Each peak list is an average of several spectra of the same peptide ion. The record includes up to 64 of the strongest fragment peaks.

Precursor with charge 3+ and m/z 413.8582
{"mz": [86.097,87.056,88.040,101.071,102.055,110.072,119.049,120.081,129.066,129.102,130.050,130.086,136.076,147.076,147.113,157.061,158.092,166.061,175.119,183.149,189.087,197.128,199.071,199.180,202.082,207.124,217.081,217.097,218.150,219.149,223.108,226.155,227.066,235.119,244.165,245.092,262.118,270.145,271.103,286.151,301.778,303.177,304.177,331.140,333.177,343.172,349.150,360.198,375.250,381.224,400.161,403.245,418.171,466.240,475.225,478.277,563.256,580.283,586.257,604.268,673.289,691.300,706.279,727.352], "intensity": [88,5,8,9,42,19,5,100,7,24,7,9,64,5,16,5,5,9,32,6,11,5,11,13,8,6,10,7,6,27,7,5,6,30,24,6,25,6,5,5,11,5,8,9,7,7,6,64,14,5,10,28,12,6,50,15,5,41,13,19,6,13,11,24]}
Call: FNSSLSEDGQR (near certain)
Modifications: none
Calculated mass: 1238.5527 Da
Bond coverage: 8 of 10
Species: Escherichia coli
Interpreted peaks: 120.081 immonium F | 86.097 immonium L/I | 360.198 y3 | 475.225 y4 | 102.055 immonium E | 175.119 y1 | 262.118 b2 | 604.268 y5 | 691.300 y6 | 586.257 y5-H2O | 418.171 b4-H2O | 199.071 int. SE-H2O | 189.087 int. SE-CO | 217.081 int. SE | 331.140 b3-H2O | 101.071 immonium Q | 202.082 int. NS | 88.040 immonium D | 343.172 y3-NH3 | 245.092 b2-NH3 | 349.150 b3 | 673.289 y6-H2O | 286.151 y2-NH3 | 158.092 y1-NH3 | 87.056 immonium N | 303.177 y2

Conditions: The sample under study is from Escherichia coli. Fragmentation: HCD.